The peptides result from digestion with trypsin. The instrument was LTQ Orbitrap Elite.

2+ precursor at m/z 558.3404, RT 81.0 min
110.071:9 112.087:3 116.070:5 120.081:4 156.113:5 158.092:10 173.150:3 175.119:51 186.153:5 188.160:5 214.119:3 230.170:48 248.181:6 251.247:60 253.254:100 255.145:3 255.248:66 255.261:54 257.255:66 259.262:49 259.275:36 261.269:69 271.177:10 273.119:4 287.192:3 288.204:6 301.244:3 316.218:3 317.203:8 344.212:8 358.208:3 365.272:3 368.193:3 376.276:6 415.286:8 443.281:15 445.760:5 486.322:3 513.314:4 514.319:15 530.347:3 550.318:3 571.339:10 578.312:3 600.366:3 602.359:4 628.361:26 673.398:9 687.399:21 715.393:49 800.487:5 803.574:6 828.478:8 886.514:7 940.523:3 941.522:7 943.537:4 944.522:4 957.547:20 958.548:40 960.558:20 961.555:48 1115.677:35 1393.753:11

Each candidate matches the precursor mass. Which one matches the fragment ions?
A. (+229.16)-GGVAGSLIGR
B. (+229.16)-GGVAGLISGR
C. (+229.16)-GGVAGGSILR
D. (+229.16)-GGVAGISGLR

(+229.16)-GGVAGGSILR, labeled C. b and y ions matched in the spectrum: 8 for A, 8 for B, 12 for C and 10 for D.

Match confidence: 0.99
Labelled peaks: {"112.087": "immonium R-NH3", "158.092": "y1-NH3", "175.119": "y1", "230.170": "whole tag", "271.177": "y2-NH3", "273.119": "AGGS internal", "287.192": "b1", "288.204": "y2", "316.218": "a2", "344.212": "b2", "415.286": "a3", "443.281": "b3", "486.322": "a4", "514.319": "b4", "571.339": "b5", "600.366": "a6", "602.359": "y6", "628.361": "b6", "673.398": "y7", "687.399": "a7", "715.393": "b7", "800.487": "a8", "828.478": "b8", "1115.677": "precursor"}